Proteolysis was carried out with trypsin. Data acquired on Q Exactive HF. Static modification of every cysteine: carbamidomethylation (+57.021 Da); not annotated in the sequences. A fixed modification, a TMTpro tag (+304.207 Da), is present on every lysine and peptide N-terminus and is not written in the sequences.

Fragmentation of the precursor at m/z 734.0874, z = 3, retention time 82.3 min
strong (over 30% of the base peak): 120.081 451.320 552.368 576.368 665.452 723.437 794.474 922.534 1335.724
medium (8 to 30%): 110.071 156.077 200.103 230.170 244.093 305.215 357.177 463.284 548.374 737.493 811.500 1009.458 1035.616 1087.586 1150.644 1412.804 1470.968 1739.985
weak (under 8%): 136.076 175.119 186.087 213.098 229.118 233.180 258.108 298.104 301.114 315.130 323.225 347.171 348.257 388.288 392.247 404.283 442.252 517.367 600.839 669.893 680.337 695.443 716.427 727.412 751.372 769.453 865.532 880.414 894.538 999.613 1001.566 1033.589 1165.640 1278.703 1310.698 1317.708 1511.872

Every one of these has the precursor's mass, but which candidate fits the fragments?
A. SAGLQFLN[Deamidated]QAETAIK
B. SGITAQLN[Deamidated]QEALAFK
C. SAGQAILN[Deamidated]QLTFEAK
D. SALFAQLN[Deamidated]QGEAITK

D, sequence SALFAQLN[Deamidated]QGEAITK. b and y ions matched to peaks: 5 for A, 3 for B, 3 for C and 15 for D.

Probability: 99%
Peaks accounted for: b4 = 723.437, y2 = 552.368, b5 = 794.474, b6 = 922.534, b3 = 576.368, y1 = 451.320, Imm-F = 120.081, y3 = 665.452, b10 = 1335.724, b7 = 1035.616, b8 = 1150.644, b2 = 463.284, a3 = 548.374, internal AQ = 200.103, intact tag = 305.215, internal N[Deamidated]Q = 244.093, internal QLN[Deamidated] = 357.177, a6 = 894.538, y5 = 865.532, a4 = 695.443, b1 = 392.247, internal LN[Deamidated] = 229.118, b10-H2O = 1317.708, y8 = 1165.640, internal N[Deamidated]QG = 301.114, internal QGE = 315.130, internal GEA = 258.108, b9 = 1278.703, internal FAQ = 347.171, y7-NH3 = 1033.589, internal QG = 186.087